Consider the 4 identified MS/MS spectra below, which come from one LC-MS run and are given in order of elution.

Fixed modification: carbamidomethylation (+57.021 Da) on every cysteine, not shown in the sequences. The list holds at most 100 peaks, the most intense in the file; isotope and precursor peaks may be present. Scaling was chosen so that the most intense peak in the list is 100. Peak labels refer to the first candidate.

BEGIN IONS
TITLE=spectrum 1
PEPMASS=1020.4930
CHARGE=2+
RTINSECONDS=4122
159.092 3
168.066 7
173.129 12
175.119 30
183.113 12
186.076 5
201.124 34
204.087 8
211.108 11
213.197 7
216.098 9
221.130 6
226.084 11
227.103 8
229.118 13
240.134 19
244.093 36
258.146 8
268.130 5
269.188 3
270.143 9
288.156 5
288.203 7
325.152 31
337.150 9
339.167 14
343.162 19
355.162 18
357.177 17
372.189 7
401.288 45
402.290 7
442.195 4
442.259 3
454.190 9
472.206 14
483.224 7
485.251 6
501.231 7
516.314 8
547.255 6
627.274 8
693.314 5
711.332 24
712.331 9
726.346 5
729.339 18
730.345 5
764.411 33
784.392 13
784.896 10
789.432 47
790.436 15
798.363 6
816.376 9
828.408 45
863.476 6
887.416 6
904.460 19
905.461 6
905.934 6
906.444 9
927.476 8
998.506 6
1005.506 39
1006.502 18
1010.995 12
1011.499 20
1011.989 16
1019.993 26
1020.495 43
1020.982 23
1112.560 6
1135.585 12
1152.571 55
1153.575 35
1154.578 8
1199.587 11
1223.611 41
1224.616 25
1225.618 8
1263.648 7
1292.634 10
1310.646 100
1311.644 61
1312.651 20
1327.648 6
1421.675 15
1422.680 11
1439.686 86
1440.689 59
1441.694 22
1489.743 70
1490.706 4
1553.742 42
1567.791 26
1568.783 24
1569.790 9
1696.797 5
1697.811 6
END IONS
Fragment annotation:
y1	175.12
a2	201.12
b2-18	211.11
internal NE-28	216.10
internal NE-18	226.08
b2	229.12
internal EK-18	240.13
internal NE	244.09
internal EK	258.15
y2	288.20
b3-18	325.15
b3	343.16
internal NEK	372.19
y3	401.29
y3 13C	402.29
b4-18	454.19
b4	472.21
internal NEKE	501.23
y4	516.31
b6-18	711.33
b6-18 13C	712.33
b6	729.34
b6 13C	730.35
y13^2	784.39
y13^2 13C	784.90
y6	789.43
y6 13C	790.44
b7-18	798.36
b7	816.38
b8	887.42
y7	904.46
y7 13C	905.46
y15^2	905.93
y15^2 13C	906.44
y8	1005.51
y8 13C	1006.50
p-18^2	1011.00
p-18^2 13C	1011.50
p^2	1019.99
p^2 13C	1020.50
y9	1152.57
y9 13C	1153.58
y9 13C2	1154.58
y10	1223.61
y10 13C	1224.62
y10 13C2	1225.62
y11-18	1292.63
y11	1310.65
y11 13C	1311.64
y11 13C2	1312.65
y12-18	1421.68
y12-18 13C	1422.68
y12	1439.69
y12 13C	1440.69
y12 13C2	1441.69
y13	1567.79
y13 13C	1568.78
y13 13C2	1569.79
Call: EVNEKESAFTDCLDLLR selected as M+1
Reliability: 0.99
Formula: C86H139N23O32S
Taxon: Dreissena polymorpha

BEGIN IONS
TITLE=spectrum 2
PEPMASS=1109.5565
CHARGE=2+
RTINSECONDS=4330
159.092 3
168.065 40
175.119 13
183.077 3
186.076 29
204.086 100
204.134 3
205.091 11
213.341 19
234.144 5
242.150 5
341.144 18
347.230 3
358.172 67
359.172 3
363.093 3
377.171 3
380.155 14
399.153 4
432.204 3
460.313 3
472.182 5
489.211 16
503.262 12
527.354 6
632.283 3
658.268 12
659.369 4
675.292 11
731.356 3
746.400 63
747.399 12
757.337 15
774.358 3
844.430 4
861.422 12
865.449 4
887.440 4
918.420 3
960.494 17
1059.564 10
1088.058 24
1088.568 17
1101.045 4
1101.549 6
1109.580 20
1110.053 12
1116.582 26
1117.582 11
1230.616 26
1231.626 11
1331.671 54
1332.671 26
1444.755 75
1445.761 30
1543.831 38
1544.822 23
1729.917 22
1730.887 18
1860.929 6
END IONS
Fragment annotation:
imm. W	159.09
b3-17	341.14
b3	358.17
b3 13C	359.17
b4-17	472.18
b4	489.21
y4	503.26
b5-17	658.27
y5	659.37
b5	675.29
y6	746.40
y6 13C	747.40
b6-17	757.34
b6	774.36
y7	861.42
y15^2	865.45
b7	887.44
y8	960.49
y9	1059.56
p-17^2	1101.05
p-17^2 13C	1101.55
y10	1116.58
y10 13C	1117.58
y11	1230.62
y11 13C	1231.63
y12	1331.67
y12 13C	1332.67
y13	1444.76
y13 13C	1445.76
y14	1543.83
y14 13C	1544.82
y15	1729.92
y16	1860.93
Call: DAK(carb)MWVLTNGVVDSRPCVK
Reliability: 0.85
Also possible: something unlisted 0.15
Formula: C95H156N28O29S2

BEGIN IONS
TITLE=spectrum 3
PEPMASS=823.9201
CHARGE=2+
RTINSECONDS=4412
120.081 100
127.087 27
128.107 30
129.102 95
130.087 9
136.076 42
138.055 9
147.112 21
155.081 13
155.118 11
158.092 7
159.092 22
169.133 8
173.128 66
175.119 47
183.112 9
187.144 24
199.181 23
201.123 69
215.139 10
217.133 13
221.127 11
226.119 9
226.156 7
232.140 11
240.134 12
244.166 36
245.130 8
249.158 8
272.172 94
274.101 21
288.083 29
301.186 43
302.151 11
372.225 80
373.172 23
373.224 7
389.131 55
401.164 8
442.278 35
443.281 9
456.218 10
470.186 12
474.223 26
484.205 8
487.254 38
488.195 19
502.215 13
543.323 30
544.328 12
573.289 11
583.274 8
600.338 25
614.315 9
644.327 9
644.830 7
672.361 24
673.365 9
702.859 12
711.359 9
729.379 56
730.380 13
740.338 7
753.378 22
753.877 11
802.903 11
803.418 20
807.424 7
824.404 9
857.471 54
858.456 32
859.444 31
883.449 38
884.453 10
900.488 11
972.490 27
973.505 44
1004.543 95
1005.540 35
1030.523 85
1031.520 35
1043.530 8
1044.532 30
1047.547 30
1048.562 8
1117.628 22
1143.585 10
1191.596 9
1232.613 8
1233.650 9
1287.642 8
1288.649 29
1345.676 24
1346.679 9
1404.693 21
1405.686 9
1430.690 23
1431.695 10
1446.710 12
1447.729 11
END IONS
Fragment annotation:
imm. F	120.08
y1-17	158.09
imm. W	159.09
a2	173.13
y1	175.12
b2-18	183.11
b2	201.12
y2	232.14
internal GPF	302.15
y4	442.28
y4 13C	443.28
y5	543.32
y5 13C	544.33
y11^2	644.33
y11^2 13C	644.83
y6	672.36
y6 13C	673.37
y7	858.46
y8	972.49
y9	1043.53
y9 13C	1044.53
y11	1287.64
y11 13C	1288.65
Call: VTTGPFANWETPIGR selected as M+1
Reliability: 0.99
Formula: C75H112N20O22
Taxon: Dreissena polymorpha

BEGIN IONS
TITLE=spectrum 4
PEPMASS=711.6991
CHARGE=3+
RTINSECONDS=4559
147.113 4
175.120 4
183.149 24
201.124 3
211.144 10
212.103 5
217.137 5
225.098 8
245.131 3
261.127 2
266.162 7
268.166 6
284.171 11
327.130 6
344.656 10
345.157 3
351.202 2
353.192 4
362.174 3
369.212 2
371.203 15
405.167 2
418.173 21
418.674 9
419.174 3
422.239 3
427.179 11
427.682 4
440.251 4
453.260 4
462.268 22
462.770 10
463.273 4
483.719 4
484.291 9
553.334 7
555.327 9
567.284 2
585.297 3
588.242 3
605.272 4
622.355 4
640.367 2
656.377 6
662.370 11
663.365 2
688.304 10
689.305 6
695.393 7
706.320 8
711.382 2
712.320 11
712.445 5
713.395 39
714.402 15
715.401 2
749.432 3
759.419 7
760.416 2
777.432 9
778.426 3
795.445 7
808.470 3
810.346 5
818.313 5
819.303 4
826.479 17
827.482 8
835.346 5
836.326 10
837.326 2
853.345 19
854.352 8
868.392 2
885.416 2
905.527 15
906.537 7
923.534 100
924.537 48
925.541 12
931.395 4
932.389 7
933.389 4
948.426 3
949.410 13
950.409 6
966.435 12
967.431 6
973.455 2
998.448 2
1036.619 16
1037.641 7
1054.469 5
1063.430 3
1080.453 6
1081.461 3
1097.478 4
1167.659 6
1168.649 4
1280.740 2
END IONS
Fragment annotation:
y1	147.11
internal LP-28	183.15
internal LS	201.12
internal LP	211.14
b2-17	212.10
internal LM-28	217.14
internal SH	225.10
internal LM	245.13
internal M(ox)L	261.13
y2-18	266.16
internal PLG	268.17
y2	284.17
b3-17	327.13
b6-18^2	344.66
b6-18^2 13C	345.16
y3-18	353.19
internal TM(ox)L	362.17
internal PLGT	369.21
y3	371.20
b7-18^2	418.17
b7-18^2 13C	418.67
b7-18^2 13C2	419.17
b7^2	427.18
b7^2 13C	427.68
internal PLGTA	440.25
y9-18^2	453.26
y9^2	462.27
y9^2 13C	462.77
y9^2 13C2	463.27
b8^2	483.72
y4	484.29
internal PLGTAL	553.33
y5	555.33
b5-17	588.24
b5	605.27
y6	656.38
b6-18	688.30
b6-18 13C	689.31
y7-18	695.39
b6	706.32
y7	713.40
y7 13C	714.40
y7 13C2	715.40
y8-18	808.47
y8	826.48
y8 13C	827.48
b7-18	835.35
b7-17	836.33
b7-17 13C	837.33
b7	853.35
b7 13C	854.35
y9-18	905.53
y9-18 13C	906.54
y9	923.53
y9 13C	924.54
y9 13C2	925.54
b8-18	948.43
b8-17	949.41
b8-17 13C	950.41
b8	966.44
b8 13C	967.43
y10	1036.62
b9-17	1080.45
b9-17 13C	1081.46
b9	1097.48
y11	1167.66
y12	1280.74
Call: (carb)-KGDFNTM(ox)LMLPLGTALSHK
Reliability: 0.90
Formula: C93H153N25O28S2
Taxon: Dreissena polymorpha

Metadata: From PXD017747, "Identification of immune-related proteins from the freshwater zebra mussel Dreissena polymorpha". Sampled organism(s): Dreissena polymorpha. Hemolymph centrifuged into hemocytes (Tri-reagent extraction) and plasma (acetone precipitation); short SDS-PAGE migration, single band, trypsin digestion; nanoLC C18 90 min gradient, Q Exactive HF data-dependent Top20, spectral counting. Proteins were digested with trypsin. The instrument in this experiment was Q Exactive HF.